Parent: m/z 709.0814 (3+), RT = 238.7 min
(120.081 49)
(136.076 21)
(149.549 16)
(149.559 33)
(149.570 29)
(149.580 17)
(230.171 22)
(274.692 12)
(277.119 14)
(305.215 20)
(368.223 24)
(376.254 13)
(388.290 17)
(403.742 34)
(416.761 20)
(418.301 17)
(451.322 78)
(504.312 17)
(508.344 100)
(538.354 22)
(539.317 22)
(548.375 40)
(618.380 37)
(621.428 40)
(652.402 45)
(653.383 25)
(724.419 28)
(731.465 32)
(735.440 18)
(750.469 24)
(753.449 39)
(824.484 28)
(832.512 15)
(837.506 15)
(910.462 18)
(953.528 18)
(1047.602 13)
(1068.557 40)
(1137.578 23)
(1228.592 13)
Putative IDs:
1. (+304.21)-IAELTSQLQLADSK(+304.21) [high, 99%]
Calculated mass: 2124.2287 Da
Precursor error: -3.0 ppm
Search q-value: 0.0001
Protein: Protein phosphatase 1 regulatory subunit 21 (Ppp1r21, Q3TDD9)
Location: 675-688
Protein's organism: Mus musculus
Residues the ladder does not order: A2-E3, S6-Q7, L8-Q9
Peak labels: 451.322 y1 +K(+304.21) | 538.354 y2 +S | 653.383 y3 +D | 724.419 y4 +A | 837.506 y5 +L | 418.301 b1 +(+304.21)-I | 618.380 b3 +AE | 731.465 b4 +L | 832.512 b5 +T | 1047.602 b7 +SQ | 305.215 intact tag
Probable second peptide in the scan: (+304.21)-SFLTAEDC(+57.02)FELGK(+304.21) (3+, m/z 709.04): 508.344 y2 | 539.317 b2 | 621.428 y3 | 652.402 b3 | 750.469 y4 | 753.449 b4 | 824.484 b5 | 953.528 b6 | 1068.557 b7 | 1228.592 b8

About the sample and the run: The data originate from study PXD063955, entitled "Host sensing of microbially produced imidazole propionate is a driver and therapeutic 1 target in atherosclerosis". Organism of origin: Mus musculus. Cleaved with trypsin. Spectra from Orbitrap Fusion, fragmentation method HCD.